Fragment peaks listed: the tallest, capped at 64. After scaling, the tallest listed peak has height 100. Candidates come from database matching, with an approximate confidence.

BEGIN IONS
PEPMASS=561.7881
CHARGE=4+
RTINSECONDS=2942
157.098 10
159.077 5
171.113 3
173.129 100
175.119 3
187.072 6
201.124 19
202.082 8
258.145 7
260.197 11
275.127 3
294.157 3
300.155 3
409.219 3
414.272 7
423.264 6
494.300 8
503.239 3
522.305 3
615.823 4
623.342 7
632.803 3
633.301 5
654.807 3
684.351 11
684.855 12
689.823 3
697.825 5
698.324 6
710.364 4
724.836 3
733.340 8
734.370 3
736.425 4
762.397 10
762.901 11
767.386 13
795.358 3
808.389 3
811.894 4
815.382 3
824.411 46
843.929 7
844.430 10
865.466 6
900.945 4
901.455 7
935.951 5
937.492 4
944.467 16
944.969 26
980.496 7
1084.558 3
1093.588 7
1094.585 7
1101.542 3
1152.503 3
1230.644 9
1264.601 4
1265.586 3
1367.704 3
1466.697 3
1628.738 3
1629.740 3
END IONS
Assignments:
int(GV)	157.10
int(LG)	171.11
a2	173.13
b2	201.12
int(SN)	202.08
b3	258.15
y2	260.20
int(HH)	275.13
int(GVH)	294.16
y3	423.26
y4	494.30
int(HHLD)	503.24
y10(2+)	615.82
y5	623.34
y11(2+)	684.35
y11(2+) isotope	684.86
y6	736.43
y13(2+)	762.40
y13(2+) isotope	762.90
y14(2+)	843.93
y14(2+) isotope	844.43
y7	865.47
y15(2+)	900.95
y15(2+) isotope	901.46
y16-NH3(2+)	935.95
y16(2+)	944.47
y16(2+) isotope	944.97
y8	980.50
y9	1093.59
y9 isotope	1094.59
y10	1230.64
y11	1367.70
Call: SLGVSNYGVHHLDELEAYIK - 99%
Molecular formula: C101H154N26O32 | Calculated monoisotopic mass: 2243.1222 Da | Mass error: +0.5 ppm | Explained intensity: 67% | Bonds covered: 16 of 19 | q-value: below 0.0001 | From protein: NADP-dependent oxidoreductase domain-containing protein (FUG_LOCUS477426, A0A2H3HH22) | Residues: 142-161 | Measured neutral mass: 2243.123 Da | Order not shown by the fragments: S1-L2, G8-V9, I19-K20

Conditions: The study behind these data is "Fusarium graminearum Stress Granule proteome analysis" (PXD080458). The sample is from Fusarium graminearum. Sample conditions: extract: stress granule-enriched fraction. The protein sample was treated with trypsin for digestion. Measured on Q Exactive.